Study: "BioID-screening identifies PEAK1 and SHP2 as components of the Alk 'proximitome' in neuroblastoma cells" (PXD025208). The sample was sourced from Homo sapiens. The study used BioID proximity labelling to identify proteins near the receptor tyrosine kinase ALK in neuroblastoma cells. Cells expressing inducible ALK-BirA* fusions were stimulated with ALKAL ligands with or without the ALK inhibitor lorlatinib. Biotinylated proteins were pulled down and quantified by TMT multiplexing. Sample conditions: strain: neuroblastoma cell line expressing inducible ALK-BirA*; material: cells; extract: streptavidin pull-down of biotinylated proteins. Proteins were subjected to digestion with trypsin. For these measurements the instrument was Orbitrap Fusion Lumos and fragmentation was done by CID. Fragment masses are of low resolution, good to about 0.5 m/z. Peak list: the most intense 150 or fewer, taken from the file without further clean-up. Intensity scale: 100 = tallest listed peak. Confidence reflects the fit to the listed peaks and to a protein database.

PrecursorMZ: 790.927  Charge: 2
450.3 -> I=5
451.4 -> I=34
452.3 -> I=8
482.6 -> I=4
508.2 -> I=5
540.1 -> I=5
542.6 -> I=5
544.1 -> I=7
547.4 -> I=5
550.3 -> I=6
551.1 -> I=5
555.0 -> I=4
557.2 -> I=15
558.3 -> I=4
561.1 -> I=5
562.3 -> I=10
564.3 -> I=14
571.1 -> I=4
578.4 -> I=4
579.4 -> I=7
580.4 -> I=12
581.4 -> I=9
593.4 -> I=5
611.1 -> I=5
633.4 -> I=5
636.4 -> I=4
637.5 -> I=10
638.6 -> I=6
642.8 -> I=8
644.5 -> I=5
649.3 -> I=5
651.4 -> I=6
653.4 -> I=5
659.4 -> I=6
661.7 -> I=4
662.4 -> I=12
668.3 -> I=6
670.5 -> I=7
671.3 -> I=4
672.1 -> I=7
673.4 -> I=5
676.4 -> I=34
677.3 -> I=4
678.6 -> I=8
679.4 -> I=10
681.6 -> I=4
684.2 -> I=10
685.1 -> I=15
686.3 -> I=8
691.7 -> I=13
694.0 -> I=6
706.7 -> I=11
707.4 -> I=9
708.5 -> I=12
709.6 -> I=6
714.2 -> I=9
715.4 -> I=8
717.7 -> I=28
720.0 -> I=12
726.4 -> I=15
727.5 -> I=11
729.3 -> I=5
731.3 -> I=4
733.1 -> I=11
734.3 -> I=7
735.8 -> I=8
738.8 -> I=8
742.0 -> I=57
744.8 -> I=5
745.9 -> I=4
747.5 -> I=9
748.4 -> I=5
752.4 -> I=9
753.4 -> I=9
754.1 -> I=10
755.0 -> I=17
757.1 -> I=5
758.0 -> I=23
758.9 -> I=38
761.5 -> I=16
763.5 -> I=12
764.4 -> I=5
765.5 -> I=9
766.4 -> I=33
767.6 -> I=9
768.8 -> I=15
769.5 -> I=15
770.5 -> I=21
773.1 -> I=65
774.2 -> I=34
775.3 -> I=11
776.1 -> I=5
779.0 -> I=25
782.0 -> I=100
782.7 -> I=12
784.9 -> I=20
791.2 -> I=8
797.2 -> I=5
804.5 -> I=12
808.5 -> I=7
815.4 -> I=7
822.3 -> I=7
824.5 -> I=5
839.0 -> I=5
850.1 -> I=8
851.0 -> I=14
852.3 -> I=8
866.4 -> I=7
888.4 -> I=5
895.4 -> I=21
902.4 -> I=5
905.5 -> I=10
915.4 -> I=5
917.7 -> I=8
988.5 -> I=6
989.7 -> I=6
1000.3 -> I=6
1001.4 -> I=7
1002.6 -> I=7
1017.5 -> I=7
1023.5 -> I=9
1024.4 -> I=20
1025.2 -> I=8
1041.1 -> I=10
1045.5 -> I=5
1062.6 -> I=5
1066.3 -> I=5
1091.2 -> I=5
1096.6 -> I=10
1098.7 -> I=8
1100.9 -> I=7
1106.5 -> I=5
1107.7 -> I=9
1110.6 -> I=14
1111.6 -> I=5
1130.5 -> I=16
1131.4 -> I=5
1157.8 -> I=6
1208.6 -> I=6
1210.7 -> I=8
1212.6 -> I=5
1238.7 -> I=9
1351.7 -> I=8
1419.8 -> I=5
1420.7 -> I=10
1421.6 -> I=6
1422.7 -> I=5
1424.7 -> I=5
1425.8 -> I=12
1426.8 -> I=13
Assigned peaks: 451.4 y1 | 452.3 y1 M+1 | 558.3 b5 | 564.3 y2 | 668.3 b6-H2O | 676.4 y9^2 | 679.4 y3 | 686.3 b6 | 766.4 y4 | 767.6 y4 M+1 | 782.0 prec-H2O^2 | 815.4 b7 | 895.4 y5 | 902.4 b8 | 1017.5 b9 | 1023.5 y6 | 1110.6 y7 | 1111.6 y7 M+1 | 1130.5 b10 | 1131.4 b10 M+1 | 1238.7 y8 | 1351.7 y9
Assignment: TQIQSQESDLK[TMTpro] (prob. 99%)
Molecular formula: C60[13C]7H114N16[15N]2O25
Explained intensity: 23%
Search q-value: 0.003
Taxon: Homo sapiens
Neutral mass: 1579.839 Da